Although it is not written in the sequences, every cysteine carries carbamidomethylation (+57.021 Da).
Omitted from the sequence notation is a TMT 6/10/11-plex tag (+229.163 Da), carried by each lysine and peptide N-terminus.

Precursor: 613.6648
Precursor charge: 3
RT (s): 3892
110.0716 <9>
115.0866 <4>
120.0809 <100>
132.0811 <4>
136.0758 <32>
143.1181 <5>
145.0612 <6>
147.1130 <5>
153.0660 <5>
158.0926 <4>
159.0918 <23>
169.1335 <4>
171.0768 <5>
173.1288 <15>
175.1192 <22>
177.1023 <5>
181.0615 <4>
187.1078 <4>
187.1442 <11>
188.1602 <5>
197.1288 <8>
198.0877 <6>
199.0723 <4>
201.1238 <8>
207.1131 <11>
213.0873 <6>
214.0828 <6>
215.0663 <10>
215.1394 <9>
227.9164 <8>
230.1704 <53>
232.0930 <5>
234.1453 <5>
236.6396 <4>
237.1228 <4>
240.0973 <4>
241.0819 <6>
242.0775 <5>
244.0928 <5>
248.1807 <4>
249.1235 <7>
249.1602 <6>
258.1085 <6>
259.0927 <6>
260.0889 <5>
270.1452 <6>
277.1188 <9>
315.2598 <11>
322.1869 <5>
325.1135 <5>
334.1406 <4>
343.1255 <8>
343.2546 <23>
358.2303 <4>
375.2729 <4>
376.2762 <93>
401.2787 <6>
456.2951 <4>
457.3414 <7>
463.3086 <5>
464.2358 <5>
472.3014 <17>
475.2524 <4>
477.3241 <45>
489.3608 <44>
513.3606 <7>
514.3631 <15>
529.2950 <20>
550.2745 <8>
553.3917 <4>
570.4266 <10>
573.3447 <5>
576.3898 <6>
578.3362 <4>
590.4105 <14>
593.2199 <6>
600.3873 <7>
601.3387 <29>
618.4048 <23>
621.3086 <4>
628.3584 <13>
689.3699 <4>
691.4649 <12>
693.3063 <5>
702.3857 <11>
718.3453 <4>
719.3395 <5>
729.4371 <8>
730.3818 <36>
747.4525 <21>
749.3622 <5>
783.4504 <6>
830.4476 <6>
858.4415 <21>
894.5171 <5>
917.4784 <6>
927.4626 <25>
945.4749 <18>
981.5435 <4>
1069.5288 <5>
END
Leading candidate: IEEEQSFEELK
Posterior probability: 99%
Modifications: only the fixed ones
Chemical formula: C76[13C]8H133N15[15N]2O28
Error: +0.6 ppm
Share of listed intensity explained: 52%
Organism: Homo sapiens
Fragment annotation:
m/z 376.28: y1
m/z 489.36: y2
m/z 618.40: y3
m/z 747.45: y4
m/z 894.52: y5
m/z 981.54: y6
m/z 343.25: b1
m/z 472.30: b2
m/z 601.34: b3
m/z 730.38: b4
m/z 858.44: b5
m/z 945.47: b6
m/z 600.39: y3-H2O
m/z 729.44: y4-H2O
m/z 927.46: b6-H2O
m/z 315.26: a1
m/z 573.34: a3
m/z 702.39: a4
m/z 830.45: a5
m/z 917.48: a6
m/z 240.10: internal-EQ-H2O
m/z 241.08: internal-EE-H2O
m/z 249.12: internal-FE-CO
m/z 258.11: internal-EQ
m/z 259.09: internal-EE
m/z 277.12: internal-FE
m/z 120.08: imm(F)
m/z 230.17: intact tag

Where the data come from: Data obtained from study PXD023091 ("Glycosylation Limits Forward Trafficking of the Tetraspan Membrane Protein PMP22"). The biological material was derived from Homo sapiens. The study asks how N-glycosylation and ER quality control factors limit plasma membrane trafficking of PMP22 and its Charcot-Marie-Tooth disease variants. Myc-tagged wild type, glycosylation-deficient N41Q and unstable L16P PMP22 were expressed in HEK293 cells and co-immunoprecipitated with anti-myc beads; interacting proteins were quantified by TMT 6-plex against mock (untagged) controls. Sample details: strain: HEK293; material: cell lysate; treatment: anti-myc co-immunoprecipitation (PMP22 bait); extract: anti-myc immunoprecipitate; method: TMT 6-plex, MudPIT LC-MS/MS. Proteins were proteolysed with trypsin. MS/MS fragmentation: HCD.